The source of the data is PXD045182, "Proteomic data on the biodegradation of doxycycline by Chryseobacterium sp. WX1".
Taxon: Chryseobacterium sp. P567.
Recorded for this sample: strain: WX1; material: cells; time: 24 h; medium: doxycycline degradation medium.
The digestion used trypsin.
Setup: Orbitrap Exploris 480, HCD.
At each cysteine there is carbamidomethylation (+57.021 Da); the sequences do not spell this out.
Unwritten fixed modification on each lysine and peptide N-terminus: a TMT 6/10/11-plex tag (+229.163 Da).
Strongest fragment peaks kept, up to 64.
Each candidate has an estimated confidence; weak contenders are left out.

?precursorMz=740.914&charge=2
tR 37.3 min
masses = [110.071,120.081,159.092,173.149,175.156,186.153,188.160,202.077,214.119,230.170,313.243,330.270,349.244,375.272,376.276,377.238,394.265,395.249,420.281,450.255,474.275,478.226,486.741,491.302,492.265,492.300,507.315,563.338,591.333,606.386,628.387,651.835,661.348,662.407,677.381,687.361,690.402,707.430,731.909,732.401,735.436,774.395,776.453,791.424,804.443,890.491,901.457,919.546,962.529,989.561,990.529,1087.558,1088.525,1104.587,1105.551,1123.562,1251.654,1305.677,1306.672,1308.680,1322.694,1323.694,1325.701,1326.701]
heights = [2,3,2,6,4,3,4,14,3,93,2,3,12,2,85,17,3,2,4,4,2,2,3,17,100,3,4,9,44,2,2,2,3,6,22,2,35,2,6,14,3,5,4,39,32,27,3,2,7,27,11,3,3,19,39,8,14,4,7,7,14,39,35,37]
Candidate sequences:
#1 FDVVNWDK, probability 99%
Modified residues: only the fixed ones | Backbone bonds with an ion: 7 of 7 | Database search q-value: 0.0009 | Measured neutral mass: 1479.813 Da | Termini: one end was not made by the enzyme
Identified fragments: 492.265 is b2, 230.170 is whole tag, 376.276 is y1, 591.333 is b3, 1105.551 is b7, 791.424 is y4, 690.402 is b4, 804.443 is b5, 890.491 is y5, 989.561 is y6, 677.381 is y3, 1104.587 is y7, 377.238 is b1, 491.302 is y2, 732.401 is p-NH3²⁺, 349.244 is a1, 990.529 is b6, 563.338 is a3, 962.529 is a6, 731.909 is p-H2O²⁺, 662.407 is a4, 774.395 is y4-NH3, 776.453 is a5, 1088.525 is b7-NH3, 120.081 is imm(F), 214.119 is int(VN), 159.092 is imm(W), 474.275 is y2-NH3